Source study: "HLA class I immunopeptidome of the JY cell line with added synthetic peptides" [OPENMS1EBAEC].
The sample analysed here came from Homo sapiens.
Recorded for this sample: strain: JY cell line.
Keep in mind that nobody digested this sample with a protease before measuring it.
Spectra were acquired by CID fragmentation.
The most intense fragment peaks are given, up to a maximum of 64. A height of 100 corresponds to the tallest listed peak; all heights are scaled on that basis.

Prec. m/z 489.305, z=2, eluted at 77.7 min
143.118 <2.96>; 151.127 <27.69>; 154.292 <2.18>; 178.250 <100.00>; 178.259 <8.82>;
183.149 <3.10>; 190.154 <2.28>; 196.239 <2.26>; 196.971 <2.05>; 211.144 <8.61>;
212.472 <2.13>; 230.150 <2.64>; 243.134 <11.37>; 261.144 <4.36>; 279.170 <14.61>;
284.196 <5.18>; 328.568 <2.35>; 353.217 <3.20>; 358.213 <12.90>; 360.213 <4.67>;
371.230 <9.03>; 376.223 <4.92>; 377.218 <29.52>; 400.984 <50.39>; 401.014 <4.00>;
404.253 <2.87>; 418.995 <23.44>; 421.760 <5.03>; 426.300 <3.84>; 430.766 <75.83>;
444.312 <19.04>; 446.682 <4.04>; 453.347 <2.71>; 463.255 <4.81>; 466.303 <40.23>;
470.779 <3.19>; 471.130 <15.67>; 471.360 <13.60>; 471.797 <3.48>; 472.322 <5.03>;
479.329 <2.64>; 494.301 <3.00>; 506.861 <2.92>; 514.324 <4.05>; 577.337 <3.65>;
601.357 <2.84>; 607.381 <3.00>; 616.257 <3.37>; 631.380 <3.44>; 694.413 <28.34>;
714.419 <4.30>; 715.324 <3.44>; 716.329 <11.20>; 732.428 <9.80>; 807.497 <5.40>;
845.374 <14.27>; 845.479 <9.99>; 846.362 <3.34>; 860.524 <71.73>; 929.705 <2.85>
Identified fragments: b8++ 430.766, b8+ 860.524, b5-H2O+ 466.303, FTK internal 377.218, y6+ 694.413, b7+ 732.428, b4+ 371.230, y7+ 807.497, b3+ 284.196, b8-H2O++ 421.760, b7-H2O+ 714.419, b6+ 631.380, b4-H2O+ 353.217, y4+ 494.301, y5+ 607.381, a2+ 143.118, y7++ 404.253
Peptide call: GLLSIFTKV
Estimated probability: 99%
Formula: C47H80N10O12 | Explained intensity: 41% | Bonds covered: 7 of 8 | From protein: tRNA (32-2'-O)-methyltransferase regulator THADA (THADA, Q6YHU6) | Precursor neutral mass: 976.595 Da